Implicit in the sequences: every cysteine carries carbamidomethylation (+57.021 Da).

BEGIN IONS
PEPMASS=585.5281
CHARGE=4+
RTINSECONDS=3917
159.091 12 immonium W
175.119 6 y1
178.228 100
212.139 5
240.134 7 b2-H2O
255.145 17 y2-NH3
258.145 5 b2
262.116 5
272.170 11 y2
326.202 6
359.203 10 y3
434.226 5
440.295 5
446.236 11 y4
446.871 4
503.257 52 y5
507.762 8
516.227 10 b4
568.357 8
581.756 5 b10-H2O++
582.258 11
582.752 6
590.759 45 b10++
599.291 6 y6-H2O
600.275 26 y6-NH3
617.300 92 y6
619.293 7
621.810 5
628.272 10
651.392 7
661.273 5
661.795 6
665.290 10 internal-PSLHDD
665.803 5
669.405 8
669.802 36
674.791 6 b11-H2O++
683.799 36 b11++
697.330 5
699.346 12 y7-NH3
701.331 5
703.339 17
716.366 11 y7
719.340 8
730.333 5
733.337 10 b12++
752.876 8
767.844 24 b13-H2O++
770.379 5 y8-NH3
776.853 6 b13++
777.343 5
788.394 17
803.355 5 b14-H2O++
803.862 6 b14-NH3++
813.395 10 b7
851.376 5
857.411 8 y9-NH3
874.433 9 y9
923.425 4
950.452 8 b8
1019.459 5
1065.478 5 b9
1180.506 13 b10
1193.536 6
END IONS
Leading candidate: KEEEPSLHDDWVSAVNGSSPR
Estimated probability: 99%
PTMs: none
Intensity explained: 60%
Bonds covered: 16 of 20
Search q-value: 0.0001
Measured neutral mass: 2338.083 Da
Stretches of unproven order: K1-E2, P5-L7

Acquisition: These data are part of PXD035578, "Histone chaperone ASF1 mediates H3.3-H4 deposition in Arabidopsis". The sample analysed here came from Arabidopsis thaliana. Sample details: strain: Col-0; method: IP-MS, 140 min gradient, Orbitrap. Proteolysis: trypsin. The technique used to fragment the peptides was HCD.